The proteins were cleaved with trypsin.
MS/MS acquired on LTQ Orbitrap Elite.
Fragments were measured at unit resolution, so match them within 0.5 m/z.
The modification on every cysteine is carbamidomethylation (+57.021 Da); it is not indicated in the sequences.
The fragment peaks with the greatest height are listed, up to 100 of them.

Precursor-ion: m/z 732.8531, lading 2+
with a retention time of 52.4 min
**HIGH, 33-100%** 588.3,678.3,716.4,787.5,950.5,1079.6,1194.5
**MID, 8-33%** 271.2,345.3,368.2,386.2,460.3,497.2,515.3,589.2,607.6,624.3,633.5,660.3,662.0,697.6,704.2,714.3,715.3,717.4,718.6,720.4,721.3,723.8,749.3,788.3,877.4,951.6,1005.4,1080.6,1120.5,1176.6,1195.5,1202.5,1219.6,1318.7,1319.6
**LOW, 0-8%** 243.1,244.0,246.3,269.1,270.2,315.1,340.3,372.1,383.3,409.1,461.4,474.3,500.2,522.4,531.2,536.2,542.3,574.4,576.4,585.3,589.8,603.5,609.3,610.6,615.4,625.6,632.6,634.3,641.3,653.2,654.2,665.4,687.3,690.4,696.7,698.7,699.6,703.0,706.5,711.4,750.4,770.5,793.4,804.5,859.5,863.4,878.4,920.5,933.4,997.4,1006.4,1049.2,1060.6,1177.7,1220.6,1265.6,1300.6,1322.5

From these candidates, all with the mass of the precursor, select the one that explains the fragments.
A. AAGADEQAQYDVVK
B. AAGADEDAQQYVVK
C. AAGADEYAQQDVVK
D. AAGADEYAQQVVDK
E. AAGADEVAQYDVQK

Candidate C: AAGADEYAQQDVVK.

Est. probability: 99%
Fragment matches:
246.3  y2
345.3  y3
460.3  y4
588.3  y5
716.4  y6
787.5  y7
950.5  y8
1079.6  y9
1194.5  y10
1265.6  y11
633.5  y11++
1322.5  y12
662.0  y12++
697.6  y13++
271.2  b4
386.2  b5
515.3  b6
678.3  b7
749.3  b8
877.4  b9
1005.4  b10
1120.5  b11
1219.6  b12
1318.7  b13
770.5  y7-NH3
933.4  y8-NH3
1176.6  y10-H2O
624.3  y11-H2O++
368.2  b5-H2O
497.2  b6-H2O
660.3  b7-H2O
1202.5  b12-NH3
1300.6  b13-H2O
243.1  a4
721.3  a8
723.8  parent-H2O++
461.4  y4 13C
589.2  y5 13C
717.4  y6 13C
750.4  b8 13C
788.3  y7 13C
878.4  b9 13C
951.6  y8 13C
1006.4  b10 13C
1080.6  y9 13C
1177.7  y10-H2O 13C
1195.5  y10 13C
1220.6  b12 13C
1319.6  b13 13C